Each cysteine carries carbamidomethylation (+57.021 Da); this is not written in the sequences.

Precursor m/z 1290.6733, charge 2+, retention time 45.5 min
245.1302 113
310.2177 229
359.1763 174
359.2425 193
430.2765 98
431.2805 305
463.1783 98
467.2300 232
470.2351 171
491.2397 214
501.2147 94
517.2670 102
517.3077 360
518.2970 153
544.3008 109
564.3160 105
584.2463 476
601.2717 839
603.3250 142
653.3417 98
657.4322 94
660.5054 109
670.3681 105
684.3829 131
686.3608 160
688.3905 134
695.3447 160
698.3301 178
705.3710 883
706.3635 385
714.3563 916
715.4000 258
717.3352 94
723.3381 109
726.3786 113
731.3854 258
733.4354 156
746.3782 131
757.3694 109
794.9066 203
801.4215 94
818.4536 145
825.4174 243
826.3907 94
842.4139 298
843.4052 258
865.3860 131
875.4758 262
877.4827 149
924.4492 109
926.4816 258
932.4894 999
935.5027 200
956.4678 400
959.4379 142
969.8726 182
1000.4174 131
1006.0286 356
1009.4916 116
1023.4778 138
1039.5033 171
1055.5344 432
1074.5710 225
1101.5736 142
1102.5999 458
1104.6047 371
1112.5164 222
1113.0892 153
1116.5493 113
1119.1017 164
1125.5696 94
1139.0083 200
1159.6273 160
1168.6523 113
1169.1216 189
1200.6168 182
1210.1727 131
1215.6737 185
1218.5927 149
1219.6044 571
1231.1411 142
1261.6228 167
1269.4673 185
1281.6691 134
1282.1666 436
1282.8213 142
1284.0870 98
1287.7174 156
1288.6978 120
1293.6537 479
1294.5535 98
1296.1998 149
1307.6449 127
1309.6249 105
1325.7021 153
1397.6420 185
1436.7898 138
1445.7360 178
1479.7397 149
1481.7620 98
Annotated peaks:
359.2425	y3 +LAR
430.2765	y4 +A
517.3077	y5 +S
705.3710	y7 +GM
818.4536	y8 +I
875.4758	y9 +G
932.4894	y10 +G
1102.5999	y12 +GI
1215.6737	y13 +I
359.1763	b3 +MNL
601.2717	b5 +NQ
714.3563	b6 +I
842.4139	b7 +Q
956.4678	b8 +N
1055.5344	b9 +V
1218.5927	b10 +Y
801.4215	y8-NH3
1159.6273	y22-NH3++
584.2463	b5-NH3
686.3608	a6
1281.6691	precursor-H2O++
1282.1666	precursor-NH3++
470.2351	internal NLNQ
Match: MNLNQIQNVYFIGIGGIGMSALAR
Certainty: firm
Alternatives: none in contention
Modified residues: none; Calculated mass: 2579.3352 Da; Share of listed intensity explained: 39%; Cleavages seen: 16 of 23; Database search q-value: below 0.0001; Source protein: UDP-N-acetylmuramate--L-alanine ligase (murC, A0A444W206); Protein positions: 1-24

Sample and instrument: This sample is of Flavobacterium sp. F52 origin. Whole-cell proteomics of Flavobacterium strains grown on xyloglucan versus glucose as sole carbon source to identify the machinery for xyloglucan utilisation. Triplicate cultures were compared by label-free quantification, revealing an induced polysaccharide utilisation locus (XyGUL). Recorded for this sample: material: whole cells; medium: minimal A medium with glucose. Proteins were digested with trypsin. Analysis was carried out on Orbitrap Fusion.